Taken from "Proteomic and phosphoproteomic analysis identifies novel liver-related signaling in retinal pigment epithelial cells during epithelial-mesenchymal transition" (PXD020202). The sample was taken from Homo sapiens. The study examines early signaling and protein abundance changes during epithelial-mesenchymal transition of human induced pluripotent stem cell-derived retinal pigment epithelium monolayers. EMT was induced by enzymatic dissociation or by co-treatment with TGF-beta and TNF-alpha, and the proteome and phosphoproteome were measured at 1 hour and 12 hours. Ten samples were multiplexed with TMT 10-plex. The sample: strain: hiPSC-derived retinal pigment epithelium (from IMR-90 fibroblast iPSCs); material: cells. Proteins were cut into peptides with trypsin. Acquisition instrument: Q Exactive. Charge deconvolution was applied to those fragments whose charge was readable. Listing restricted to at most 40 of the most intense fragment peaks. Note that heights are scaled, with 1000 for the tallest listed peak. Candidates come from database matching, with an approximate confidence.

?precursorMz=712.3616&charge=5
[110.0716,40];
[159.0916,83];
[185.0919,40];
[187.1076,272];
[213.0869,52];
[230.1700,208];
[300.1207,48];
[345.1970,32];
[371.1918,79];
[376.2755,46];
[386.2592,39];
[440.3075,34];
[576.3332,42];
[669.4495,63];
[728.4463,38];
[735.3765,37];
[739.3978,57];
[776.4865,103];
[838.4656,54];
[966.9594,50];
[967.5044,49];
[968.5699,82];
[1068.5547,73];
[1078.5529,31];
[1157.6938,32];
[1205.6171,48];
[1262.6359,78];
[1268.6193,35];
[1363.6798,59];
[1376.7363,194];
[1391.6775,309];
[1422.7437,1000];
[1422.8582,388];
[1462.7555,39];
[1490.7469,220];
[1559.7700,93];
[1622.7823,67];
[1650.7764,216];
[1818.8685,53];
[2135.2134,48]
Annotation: 110.0716: H immonium, 159.0916: W immonium, 185.0919: int SP, 187.1076: y2, 213.0869: int PD, 230.1700: intact tag, 300.1207: int PDS, 371.1918: y4, 576.3332: b3, 669.4495: int PTIK(tmt), 728.4463: y5, 739.3978: b4, 838.4656: b5, 966.9594: b15++, 967.5044: b6, 1068.5547: b7, 1205.6171: b8, 1262.6359: b9, 1363.6798: a10, 1391.6775: b10, 1462.7555: a11, 1490.7469: b11, 1622.7823: a12, 1650.7764: b12, 1818.8685: b14
Call: (tmt)-AFQYVETHGEVC(cam)PANWTPDSPTIK(tmt)PSPA - 99%
PTMs: a TMT 6/10/11-plex tag on the N-terminus, carbamidomethylation on C12 and a TMT 6/10/11-plex tag on K24; Elemental formula: C155[13C]8H243N37[15N]2O48S; Bonds covered: 15 of 27; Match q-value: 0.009; Protein: Thioredoxin-dependent peroxide reductase, mitochondrial (PRDX3, P30048); Species: Homo sapiens; Measured neutral mass: 3556.772 Da; Peptide ends: one end was not made by the enzyme; Residues the ladder does not order: A1-Q3, P13-A14, W16-I23, P25-S26, P27-A28